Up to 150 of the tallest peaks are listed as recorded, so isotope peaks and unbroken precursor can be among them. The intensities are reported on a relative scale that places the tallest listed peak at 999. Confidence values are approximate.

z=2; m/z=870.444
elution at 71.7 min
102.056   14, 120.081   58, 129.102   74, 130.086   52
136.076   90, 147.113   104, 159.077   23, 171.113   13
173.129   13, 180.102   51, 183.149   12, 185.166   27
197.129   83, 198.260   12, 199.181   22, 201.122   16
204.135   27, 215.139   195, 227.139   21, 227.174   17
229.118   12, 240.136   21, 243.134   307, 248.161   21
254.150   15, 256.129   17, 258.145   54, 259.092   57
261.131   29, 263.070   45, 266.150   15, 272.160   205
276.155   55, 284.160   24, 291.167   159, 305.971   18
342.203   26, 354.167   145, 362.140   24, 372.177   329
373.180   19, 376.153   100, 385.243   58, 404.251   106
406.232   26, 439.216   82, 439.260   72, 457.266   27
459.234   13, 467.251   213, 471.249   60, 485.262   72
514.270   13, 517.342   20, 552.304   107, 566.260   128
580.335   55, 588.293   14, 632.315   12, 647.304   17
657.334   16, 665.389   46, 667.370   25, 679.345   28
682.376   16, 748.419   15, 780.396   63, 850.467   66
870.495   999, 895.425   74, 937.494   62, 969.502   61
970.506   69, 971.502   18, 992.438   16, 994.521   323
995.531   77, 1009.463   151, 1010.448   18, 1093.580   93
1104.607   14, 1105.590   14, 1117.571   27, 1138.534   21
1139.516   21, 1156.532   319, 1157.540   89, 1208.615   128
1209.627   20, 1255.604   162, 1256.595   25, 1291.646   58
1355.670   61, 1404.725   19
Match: SAILM(+15.99)DVGSGQILYEK
Est. probability: 99%
Not ruled out: none found
Modifications: oxidation on M5; Chemical formula: C76H126N18O26S; Calculated monoisotopic mass: 1738.8811 Da; Explained intensity: 29%; Cleavages seen: 13 of 15; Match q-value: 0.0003; Source protein: serine-type D-Ala-D-Ala carboxypeptidase (dacF, Q18BF4); Stretches of unproven order: S1-A2, G10-Q11
Annotation: 102.06 immonium E, 129.10 y1-H2O, 130.09 y1-NH3, 136.08 immonium Y, 147.11 y1, 159.08 b2, 254.15 b3-H2O, 258.15 y2-H2O, 272.16 b3, 276.16 y2, 362.14 int(M(+15.99)DV), 376.15 int(LM(+15.99)D), 385.24 b4, 439.22 y3, 514.27 b5-H2O, 552.30 y4, 647.30 b6, 665.39 y5, 682.38 b7-CH4SO, 850.47 y7, 937.49 y8, 994.52 y9, 995.53 y9 iso1, 1093.58 y10, 1208.62 y11, 1209.63 y11 iso1, 1291.65 y12-CH4SO, 1355.67 y12
Probable co-eluting peptide: LEEIVFNDTIC(+57.02)SATK/2 at m/z 870.43, with 243.13 b2, 248.16 y2, 372.18 b3, 406.23 y4, 485.26 b4, 566.26 y5, 679.35 y6, 780.40 y7, 895.43 y8, 1009.46 y9, 1156.53 y10, 1255.60 y11

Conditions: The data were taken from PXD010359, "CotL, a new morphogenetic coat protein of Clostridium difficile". Species: Clostridioides difficile 630. The study characterises CotL, a spore coat protein of Clostridioides difficile needed for assembly of the spore coat and exosporium. Shotgun proteomics of purified spores was used to identify spore proteins. Only one run, from strain 630 spores, is deposited here. Conditions of this sample: strain: 630; material: spores; extract: total spore proteins, urea 8 M. The proteins had been digested by trypsin. The fragmentation method was HCD, and the measurements were made on Q Exactive HF.